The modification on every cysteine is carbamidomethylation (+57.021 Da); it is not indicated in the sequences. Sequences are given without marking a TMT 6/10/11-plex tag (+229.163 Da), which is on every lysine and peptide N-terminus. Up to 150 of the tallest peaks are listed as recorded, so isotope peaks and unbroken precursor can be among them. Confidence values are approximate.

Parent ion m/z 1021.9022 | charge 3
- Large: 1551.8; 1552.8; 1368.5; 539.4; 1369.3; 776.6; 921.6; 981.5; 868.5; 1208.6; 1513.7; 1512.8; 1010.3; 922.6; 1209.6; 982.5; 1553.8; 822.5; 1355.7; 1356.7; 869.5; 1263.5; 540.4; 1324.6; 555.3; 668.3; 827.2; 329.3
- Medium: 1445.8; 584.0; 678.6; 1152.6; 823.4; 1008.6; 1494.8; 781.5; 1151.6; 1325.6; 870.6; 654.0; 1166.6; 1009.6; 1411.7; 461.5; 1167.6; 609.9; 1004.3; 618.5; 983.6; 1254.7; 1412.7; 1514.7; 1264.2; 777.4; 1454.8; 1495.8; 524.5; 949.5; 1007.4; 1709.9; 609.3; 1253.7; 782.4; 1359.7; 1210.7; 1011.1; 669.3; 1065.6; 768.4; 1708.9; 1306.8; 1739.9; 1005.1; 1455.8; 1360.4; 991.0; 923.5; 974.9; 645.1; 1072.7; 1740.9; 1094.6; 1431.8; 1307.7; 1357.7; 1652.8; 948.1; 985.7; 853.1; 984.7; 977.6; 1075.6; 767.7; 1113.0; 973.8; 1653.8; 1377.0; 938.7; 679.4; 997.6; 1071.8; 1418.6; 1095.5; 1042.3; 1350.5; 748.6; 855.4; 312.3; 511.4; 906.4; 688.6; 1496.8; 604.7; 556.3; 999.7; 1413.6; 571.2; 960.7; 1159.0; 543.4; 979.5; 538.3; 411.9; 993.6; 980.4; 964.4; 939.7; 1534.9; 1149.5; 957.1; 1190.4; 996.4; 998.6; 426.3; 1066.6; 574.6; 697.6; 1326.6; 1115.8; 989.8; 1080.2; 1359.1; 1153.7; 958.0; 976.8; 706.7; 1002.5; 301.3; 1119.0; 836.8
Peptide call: VPIPWVSGTSASTPVFGGILSLINEHR, 99%
Monoisotopic mass: 3062.6756 Da | Bond coverage: 23 of 26 | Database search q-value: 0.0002 | Species: Homo sapiens
Identified fragments: 1551.8 [y14], 1552.8 [y14 isotope], 1368.5 [y26++], 539.4 [b3], 776.6 [y14++], 921.6 [b6], 981.5 [y8], 868.5 [y7], 1208.6 [y11], 1513.7 [b13 isotope], 1512.8 [b13], 922.6 [b6 isotope], 1209.6 [y11 isotope], 982.5 [y8 isotope], 822.5 [b5], 1355.7 [y12], 1356.7 [y12 isotope], 869.5 [y7 isotope], 1263.5 [y24++], 540.4 [b3 isotope], 1324.6 [b11], 555.3 [y4], 668.3 [y5], 827.2 [y15++], 329.3 [b1], 823.4 [b5 isotope], 1008.6 [b7], 1494.8 [b13-H2O], 781.5 [y6], 1151.6 [y10], 1325.6 [b11 isotope], 1166.6 [b9], 1411.7 [b12], 1412.7 [b12 isotope], 1454.8 [y13], 1495.8 [b13-H2O isotope], 949.5 [y18++], 1709.9 [b15 isotope], 1253.7 [b10], 782.4 [y6 isotope], 669.3 [y5 isotope], 1065.6 [b8], 1708.9 [b15], 1306.8 [b11-H2O], 1739.9 [y16], 1455.8 [y13 isotope], 1740.9 [y16 isotope], 1094.6 [y9], 1307.7 [b11-H2O isotope], 1652.8 [y15], 948.1 [b17-H2O++], 985.7 [b18++], 1653.8 [y15 isotope], 1095.5 [y9 isotope], 312.3 [y2], 511.4 [a3], 556.3 [y4 isotope], 957.1 [b17++], 426.3 [b2], 1066.6 [b8 isotope], 301.3 [a1]

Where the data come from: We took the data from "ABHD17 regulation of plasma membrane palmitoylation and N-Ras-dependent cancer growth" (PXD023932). The sample was sourced from Homo sapiens. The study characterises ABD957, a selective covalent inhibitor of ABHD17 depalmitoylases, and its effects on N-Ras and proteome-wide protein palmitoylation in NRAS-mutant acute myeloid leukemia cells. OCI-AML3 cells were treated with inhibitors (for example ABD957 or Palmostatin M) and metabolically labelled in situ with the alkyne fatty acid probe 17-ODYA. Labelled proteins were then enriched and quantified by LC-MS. Conditions of this sample: strain: OCI-AML3; material: cells. The digestion used trypsin. Note that fragmentation was by CID. Fragments were measured at unit resolution, so match them within 0.5 m/z.